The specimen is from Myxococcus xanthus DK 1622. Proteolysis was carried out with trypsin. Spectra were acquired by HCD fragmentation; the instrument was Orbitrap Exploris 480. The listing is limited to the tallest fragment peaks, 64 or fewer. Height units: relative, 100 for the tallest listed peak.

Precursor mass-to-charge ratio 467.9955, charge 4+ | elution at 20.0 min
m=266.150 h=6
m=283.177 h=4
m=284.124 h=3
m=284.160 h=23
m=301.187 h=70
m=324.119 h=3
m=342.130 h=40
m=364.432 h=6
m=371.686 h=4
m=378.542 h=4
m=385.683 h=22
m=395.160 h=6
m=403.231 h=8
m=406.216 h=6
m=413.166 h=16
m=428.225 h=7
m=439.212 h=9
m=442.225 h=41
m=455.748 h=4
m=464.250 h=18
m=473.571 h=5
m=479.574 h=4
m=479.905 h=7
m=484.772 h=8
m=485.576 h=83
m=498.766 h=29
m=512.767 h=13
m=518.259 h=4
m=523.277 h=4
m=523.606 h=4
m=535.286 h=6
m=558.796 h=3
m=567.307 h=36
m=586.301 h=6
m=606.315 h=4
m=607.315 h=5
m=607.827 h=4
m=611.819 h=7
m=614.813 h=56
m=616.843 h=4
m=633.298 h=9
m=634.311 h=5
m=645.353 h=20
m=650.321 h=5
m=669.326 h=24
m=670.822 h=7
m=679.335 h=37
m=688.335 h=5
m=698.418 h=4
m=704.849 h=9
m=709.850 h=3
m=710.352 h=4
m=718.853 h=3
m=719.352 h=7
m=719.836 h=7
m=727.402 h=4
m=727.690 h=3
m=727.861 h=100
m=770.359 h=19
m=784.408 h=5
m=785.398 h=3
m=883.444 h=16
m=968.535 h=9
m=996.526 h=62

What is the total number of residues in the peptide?
Its length is 16 residues.

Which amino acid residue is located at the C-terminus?
That is arginine (R).

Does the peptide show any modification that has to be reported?
No modification to report.

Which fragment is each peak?
727.861 y12(2+)
485.576 y12(3+)
614.813 y10(2+)
679.335 y11(2+)
284.160 b3-H2O
512.767 y8(2+)
403.231 y3
719.352 y12-NH3(2+)
670.822 y11-NH3(2+)
406.216 y6(2+)
586.301 y9(2+)
784.408 y13(2+)
518.259 y4
455.748 y7(2+)
523.277 y13(3+)
718.853 y12-H2O(2+)
284.124 internal PEG

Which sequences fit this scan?
LSTLPEGFNVHRDVER
Posterior probability: 99%
Probable co-eluting peptide: TYRPDHLIPEDAYPGK (4+), giving y3 301.187, y4 464.250, y5 535.286, b5 633.298, y6 650.321, b6 770.359, b7 883.444, b8 996.526